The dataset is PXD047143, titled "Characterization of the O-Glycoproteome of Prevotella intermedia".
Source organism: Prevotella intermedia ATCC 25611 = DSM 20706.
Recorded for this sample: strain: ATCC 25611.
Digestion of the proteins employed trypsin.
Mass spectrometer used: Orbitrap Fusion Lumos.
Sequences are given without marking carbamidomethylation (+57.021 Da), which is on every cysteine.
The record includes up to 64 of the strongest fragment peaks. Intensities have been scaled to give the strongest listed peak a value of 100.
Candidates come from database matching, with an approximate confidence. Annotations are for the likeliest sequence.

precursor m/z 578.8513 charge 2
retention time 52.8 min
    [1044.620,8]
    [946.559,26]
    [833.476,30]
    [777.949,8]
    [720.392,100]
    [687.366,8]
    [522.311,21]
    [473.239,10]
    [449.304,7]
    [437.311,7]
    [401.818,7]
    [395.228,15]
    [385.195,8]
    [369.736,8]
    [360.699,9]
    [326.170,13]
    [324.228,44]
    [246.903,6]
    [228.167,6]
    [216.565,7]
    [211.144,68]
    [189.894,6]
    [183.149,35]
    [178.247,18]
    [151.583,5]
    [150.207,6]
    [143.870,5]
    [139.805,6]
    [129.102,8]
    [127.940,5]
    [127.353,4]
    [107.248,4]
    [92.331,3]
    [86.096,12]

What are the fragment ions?
720.392 y(6)
211.144 b(2)
324.228 b(3)
183.149 a(2)
833.476 y(7)
946.559 y(8)
522.311 y(9)^2
395.228 y(3)
326.170 PID internal
86.096 imm. L/I
473.239 PIDF internal
360.699 y(6)^2
129.102 y(1)-18
437.311 b(4)

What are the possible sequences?
LPLLPIDFTK (firm, 99%)

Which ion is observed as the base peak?
It is y(6) at m/z 720.392: the last 6 residues (PIDFTK), charge 1+.